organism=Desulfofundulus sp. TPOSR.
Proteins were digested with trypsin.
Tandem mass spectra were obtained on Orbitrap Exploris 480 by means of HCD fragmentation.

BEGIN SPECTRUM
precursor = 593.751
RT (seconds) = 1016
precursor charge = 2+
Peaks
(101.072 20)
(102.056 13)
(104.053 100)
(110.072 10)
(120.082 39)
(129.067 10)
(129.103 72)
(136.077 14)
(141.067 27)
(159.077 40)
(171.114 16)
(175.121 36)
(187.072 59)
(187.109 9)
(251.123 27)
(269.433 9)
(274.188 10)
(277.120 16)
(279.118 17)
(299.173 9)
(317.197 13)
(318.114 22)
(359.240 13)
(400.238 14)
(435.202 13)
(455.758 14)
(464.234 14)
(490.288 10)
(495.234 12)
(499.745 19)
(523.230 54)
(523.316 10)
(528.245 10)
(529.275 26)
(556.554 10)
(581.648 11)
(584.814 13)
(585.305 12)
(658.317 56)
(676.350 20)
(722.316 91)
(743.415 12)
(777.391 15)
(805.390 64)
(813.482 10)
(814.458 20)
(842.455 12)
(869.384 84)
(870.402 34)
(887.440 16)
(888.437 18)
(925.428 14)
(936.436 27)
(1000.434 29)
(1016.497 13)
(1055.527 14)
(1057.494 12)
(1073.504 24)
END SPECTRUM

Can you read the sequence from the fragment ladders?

The precursor at m/z 593.751, charge 2+, has a neutral mass of 1185.487 Da.

y series, reading in from the C-terminus, initial value water plus a proton (19.018):
y1 175.121: +156.103 = R
y3 317.197: +142.076 = tentatively A + A
y4 464.234: +147.037 = M(+15.99)
y6 722.316: +258.082 = tentatively E + E
y7 869.384: +147.068 = F
y8 1000.434: +131.050 = M
Difference between MH+ and the last y ion: 186.06 = a mass that would fit W, or A + D, or E + G

b ions, from the N-terminus, starting at a proton (1.007):
b? 187.072: +186.065 = a mass that would fit W, or A + D, or E + G
b? 318.114: +131.042 = M

Result: [186.065 Da]MF[258.082 Da]M(+15.99)[142.076 Da]R, incomplete where a mass is shown.

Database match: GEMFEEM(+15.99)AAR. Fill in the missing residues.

186.065 Da is GE, whose residues add up to 186.064.
258.082 Da is EE, whose residues add up to 258.085.
142.076 Da is AA, whose residues add up to 142.074.
Total: 1185.479 Da calculated, 1185.487 Da from the precursor.

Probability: 0.99
Annotated peaks:
mz,ion
102.056,Imm-E
104.053,Imm-M
120.082,Imm-F
159.077,a2
175.121,y1
187.072,b2
317.197,y3
318.114,b3
435.202,y7++
464.234,y4
529.275,y5-CH4SO
658.317,y6-CH4SO
722.316,y6
805.390,y7-CH4SO
869.384,y7
936.436,y8-CH4SO
1000.434,y8